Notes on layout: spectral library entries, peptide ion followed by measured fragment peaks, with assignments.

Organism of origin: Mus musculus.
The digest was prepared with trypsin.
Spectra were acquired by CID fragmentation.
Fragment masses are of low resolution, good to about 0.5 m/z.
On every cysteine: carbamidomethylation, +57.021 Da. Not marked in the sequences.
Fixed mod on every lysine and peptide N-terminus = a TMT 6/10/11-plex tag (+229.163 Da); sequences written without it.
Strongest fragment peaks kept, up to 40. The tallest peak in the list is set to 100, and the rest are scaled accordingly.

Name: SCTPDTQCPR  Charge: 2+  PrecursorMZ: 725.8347
230.21(3)
255.24(2)
272.14(2) <y2>
317.32(3) <b1>
415.21(3) <y3-NH3>
477.25(6) <b2>
534.15(2)
550.31(5) <a3>
560.14(2)
578.21(14) <b3>
617.27(2)
638.21(4)
661.21(100) <y5>
662.24(10) <y5+i>
671.34(4)
672.57(3)
673.35(2)
680.39(8)
695.63(9)
703.77(31)
704.85(4)
708.01(3)
709.37(2)
716.89(29) <p-H2O^2>
746.23(2)
790.26(94) <b5>
791.43(5) <b5+i>
873.30(18) <y7>
874.35(3) <y7+i>
891.32(3) <b6>
974.28(5) <y8>
1019.34(9) <b7>
1134.40(6) <y9>
1179.58(12) <b8>
1221.42(6)
1292.42(4)
1293.43(7)
1294.39(7)
1295.33(5)
1296.58(7)
Reliability: very high, 99%

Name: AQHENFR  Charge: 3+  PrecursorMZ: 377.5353
110.18(9) <imm H>
175.20(5) <y1>
261.45(14)
269.74(43)
270.40(5)
274.73(4)
275.36(4)
283.78(43)
284.53(3)
301.33(5) <b1>
318.38(4)
322.31(7) <y2>
334.27(14)
339.69(3)
347.75(3)
348.37(47) <b4^2>
351.86(26) <y5^2>
357.87(2)
366.04(11)
371.80(100) <p-H2O^3>
372.65(4)
396.83(2)
401.30(3) <a2>
405.36(13) <b5^2>
406.81(2)
419.27(3) <y3-NH3>
428.47(4)
429.30(58) <b2>
430.23(9) <b2+i>
436.27(55) <y3>
437.34(5) <y3+i>
464.93(3)
473.33(2)
478.93(9) <b6^2>
487.62(11)
547.24(5)
548.35(3)
565.32(69) <y4>
566.51(19) <y4+i>
702.35(3) <y5>
Reliability: very high, 99%